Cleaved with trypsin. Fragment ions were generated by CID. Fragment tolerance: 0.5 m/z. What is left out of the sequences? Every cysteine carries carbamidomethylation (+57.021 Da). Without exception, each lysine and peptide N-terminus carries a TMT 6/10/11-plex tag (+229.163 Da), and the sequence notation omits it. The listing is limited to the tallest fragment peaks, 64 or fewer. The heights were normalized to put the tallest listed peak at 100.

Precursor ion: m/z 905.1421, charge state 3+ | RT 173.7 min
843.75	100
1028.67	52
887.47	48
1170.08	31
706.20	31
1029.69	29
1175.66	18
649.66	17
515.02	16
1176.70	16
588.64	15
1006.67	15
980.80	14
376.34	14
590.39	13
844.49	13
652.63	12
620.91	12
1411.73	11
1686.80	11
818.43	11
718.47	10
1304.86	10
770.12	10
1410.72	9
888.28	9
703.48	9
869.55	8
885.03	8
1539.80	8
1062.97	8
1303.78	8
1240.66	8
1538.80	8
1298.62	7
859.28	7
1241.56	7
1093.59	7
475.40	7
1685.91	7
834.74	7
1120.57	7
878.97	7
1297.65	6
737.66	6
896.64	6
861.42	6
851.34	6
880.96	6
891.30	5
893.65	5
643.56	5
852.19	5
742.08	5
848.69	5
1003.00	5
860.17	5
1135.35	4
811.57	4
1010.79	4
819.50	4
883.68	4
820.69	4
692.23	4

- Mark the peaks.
  376.34,y1+ +K
475.40,y2+ +V
590.39,y3+ +D
703.48,y4+ +L
818.43,y5+ +D
1028.67,y7+ +PL
515.02,y7++
1175.66,y8+ +F
588.64,y8++
1303.78,y9+ +Q
652.63,y9++
737.66,y11++ +GI
1093.59,b8+
1240.66,b9+ +F
620.91,b9++
1297.65,b10+ +G
649.66,b10++
1410.72,b11+ +I
706.20,b11++
1538.80,b12+ +Q
770.12,b12++
1685.91,b13+ +F
843.75,b13++
1062.97,b17++
819.50,y5+ iso1
1029.69,y7+ iso1
1176.70,y8+ iso1
1241.56,b9+ iso1
1539.80,b12+ iso1

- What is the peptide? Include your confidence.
    EAFTDADNFGIQFPLDLDVK - 99%

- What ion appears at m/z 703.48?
  The peak at m/z 703.48 is the ion y4+, which here means the last 4 residues (LDVK), charge 1+.

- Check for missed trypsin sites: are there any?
  None present.

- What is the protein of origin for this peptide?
  Phospholipid scramblase 1 (Plscr1, Q9JJ00), residues 278 to 297.